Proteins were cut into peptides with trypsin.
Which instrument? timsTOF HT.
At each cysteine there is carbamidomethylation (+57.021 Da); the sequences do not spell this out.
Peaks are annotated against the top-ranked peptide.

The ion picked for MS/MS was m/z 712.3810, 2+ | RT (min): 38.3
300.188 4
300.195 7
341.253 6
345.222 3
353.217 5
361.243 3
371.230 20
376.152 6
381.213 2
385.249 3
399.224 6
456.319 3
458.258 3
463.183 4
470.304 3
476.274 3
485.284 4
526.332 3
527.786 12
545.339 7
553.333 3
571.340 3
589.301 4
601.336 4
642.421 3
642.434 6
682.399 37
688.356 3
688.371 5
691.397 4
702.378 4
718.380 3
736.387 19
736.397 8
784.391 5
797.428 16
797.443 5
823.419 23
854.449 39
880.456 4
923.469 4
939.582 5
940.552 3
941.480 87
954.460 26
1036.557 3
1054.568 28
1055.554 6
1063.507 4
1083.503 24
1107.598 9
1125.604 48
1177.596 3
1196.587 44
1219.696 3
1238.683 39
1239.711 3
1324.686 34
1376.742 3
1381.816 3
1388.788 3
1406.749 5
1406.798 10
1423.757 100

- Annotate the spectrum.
  y(3) +LTK 361.24 | y(4) +D 476.27 | y(6) +PY 736.39 | y(7) +S 823.42 | y(8) +M 954.46 | y(9) +E 1083.50 | y(10) +L 1196.59 | y(11) +K 1324.69 | b(3) +VKL 341.25 | b(4) +E 470.30 | b(5) +M 601.34 | b(6) +S 688.37 | b(9) +PYD 1063.51 | y(4)-H2O 458.26 | y(6)-H2O 718.38 | prec 1423.76 | internal KLE-H2O 353.22 | internal KLE 371.23 | internal PYD 376.15 | internal SPYD 463.18

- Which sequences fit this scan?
  VKLEMSPYDLTK
Conf.: 0.99
Close rivals: none close

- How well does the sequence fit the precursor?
  theoretical_mz=712.3787; error=+3.2 ppm.

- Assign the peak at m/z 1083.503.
  You are looking at y(9) at m/z 1083.503, which corresponds to the last 9 residues (EMSPYDLTK), charge 1+.